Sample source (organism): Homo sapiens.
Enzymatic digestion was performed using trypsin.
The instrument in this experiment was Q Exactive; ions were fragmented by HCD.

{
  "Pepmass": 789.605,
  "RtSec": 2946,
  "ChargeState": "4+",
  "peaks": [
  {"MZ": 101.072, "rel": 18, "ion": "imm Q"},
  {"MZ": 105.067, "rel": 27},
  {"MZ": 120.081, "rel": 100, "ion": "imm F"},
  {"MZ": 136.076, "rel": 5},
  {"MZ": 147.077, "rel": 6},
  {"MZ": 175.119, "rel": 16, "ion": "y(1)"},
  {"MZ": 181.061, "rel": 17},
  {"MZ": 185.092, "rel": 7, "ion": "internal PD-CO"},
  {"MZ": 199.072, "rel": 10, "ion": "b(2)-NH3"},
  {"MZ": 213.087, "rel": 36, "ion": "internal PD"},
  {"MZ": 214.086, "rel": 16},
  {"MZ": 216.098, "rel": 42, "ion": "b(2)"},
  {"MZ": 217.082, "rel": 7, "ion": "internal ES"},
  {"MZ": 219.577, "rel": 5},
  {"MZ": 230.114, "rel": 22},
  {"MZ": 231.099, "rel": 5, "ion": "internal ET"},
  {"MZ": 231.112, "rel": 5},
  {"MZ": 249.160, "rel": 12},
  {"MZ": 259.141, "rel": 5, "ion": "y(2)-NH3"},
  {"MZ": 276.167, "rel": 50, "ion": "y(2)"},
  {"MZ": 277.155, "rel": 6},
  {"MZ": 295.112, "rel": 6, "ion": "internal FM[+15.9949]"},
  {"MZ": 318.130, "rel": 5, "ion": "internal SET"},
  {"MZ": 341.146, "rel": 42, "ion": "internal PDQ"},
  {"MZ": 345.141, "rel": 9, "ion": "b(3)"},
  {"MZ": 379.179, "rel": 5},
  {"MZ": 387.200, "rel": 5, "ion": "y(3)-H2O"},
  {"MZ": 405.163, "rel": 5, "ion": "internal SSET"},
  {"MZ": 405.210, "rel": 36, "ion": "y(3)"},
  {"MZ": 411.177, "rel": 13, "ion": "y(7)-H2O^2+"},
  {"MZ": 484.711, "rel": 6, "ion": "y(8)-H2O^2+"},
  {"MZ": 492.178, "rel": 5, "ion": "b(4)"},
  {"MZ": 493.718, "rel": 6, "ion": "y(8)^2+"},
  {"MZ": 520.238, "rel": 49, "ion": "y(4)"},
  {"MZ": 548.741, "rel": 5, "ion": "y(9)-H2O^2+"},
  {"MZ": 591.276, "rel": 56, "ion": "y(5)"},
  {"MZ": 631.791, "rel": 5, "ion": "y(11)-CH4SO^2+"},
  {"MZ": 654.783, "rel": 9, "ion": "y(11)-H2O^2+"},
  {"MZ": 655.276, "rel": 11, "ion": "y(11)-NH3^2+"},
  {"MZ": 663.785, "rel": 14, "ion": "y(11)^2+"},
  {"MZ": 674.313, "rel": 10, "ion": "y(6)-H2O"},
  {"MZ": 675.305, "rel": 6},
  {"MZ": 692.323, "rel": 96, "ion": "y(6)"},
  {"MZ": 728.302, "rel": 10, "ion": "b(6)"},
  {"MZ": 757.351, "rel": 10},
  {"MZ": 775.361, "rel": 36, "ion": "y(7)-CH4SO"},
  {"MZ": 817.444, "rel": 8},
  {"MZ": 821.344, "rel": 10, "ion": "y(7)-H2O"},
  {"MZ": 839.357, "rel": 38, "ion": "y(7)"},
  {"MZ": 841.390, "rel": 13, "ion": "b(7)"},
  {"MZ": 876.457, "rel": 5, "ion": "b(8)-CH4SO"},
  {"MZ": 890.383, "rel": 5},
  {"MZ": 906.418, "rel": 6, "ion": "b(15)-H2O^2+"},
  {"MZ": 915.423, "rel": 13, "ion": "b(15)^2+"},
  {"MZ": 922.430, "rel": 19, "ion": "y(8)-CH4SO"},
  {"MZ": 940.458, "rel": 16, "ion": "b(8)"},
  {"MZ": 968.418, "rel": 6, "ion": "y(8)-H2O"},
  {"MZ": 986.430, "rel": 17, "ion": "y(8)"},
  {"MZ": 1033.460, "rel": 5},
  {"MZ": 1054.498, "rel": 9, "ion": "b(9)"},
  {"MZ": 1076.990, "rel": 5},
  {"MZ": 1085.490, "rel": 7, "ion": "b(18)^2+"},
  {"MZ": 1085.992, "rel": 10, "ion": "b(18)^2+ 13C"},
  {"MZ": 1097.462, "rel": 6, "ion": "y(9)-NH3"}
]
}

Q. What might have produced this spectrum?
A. SQEM[+15.9949]VHLVNK[+114.0429]ESSETPDQFM[+15.9949]TADETR (almost certain)

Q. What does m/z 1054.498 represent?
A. m/z 1054.498 = b(9); the first 9 residues (SQEMVHLVN), charge 1+.

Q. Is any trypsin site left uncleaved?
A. None.